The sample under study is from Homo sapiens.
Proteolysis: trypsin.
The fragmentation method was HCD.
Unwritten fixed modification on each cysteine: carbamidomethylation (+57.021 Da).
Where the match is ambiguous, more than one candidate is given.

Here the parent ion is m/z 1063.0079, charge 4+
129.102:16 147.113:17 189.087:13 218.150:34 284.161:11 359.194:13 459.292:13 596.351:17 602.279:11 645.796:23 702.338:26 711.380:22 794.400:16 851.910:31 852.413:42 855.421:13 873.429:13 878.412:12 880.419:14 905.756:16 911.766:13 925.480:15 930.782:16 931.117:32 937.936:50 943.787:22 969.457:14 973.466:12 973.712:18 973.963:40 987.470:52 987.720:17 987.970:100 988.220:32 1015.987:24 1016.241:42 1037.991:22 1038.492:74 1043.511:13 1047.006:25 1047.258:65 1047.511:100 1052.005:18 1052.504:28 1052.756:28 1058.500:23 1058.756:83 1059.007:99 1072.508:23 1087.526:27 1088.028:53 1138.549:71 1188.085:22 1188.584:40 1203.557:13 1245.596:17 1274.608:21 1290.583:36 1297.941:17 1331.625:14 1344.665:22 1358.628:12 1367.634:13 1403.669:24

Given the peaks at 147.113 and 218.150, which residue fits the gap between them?
The step is 71.037; alanine (A) has residue mass 71.037 and matches it.

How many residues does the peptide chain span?
Its length is 40 residues.

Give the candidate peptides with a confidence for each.
1) TSLGPNGLDKMMVDKDGDVTVTNDGATILSMM(ox)DVDHQIAK, 90%
2) TSLGPNGLDKMMVDKDGDVTVTNDGATILSM(ox)MDVDHQIAK, 10%
Positional isomers that this scan does not fully resolve.

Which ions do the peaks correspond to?
y1-H2O 129.102
y1 147.113
b2 189.087
y2 218.150
b3-H2O 284.161
b4 359.194
y4 459.292
y5 596.351
y10^2+ 602.279
y11^2+ 645.796
y12^2+ 702.338
y6 711.380
b15^2+ 794.400
b16^2+ 851.910
b16^2+ isotope 852.413
b9 855.421
y16^2+ 873.429
b17^2+ 880.419
b27^3+ 911.766
y8 925.480
y26^3+ 930.782
y26^3+ isotope 931.117
b18^2+ 937.936
b19^2+ 987.470
y37^4+ 987.720
y18^2+ 987.970
y38^4+ 1015.987
y38^4+ isotope 1016.241
b20^2+ 1037.991
y19^2+ 1038.492
p-CH4SO^4+ 1047.006
p-CH4SO^4+ isotope 1047.258
p-CH4SO^4+ 2nd isotope 1047.511
p-H2O^4+ 1058.500
p-NH3^4+ 1058.756
p-NH3^4+ isotope 1059.007
y9 1072.508
b21^2+ 1087.526
y20^2+ 1088.028
y21^2+ 1138.549
y22^2+ 1188.085
y22^2+ isotope 1188.584
y10 1203.557
b12 1245.596
y11 1290.583
y25^2+ 1331.625
b13 1344.665
b27-NH3^2+ 1358.628
y12 1403.669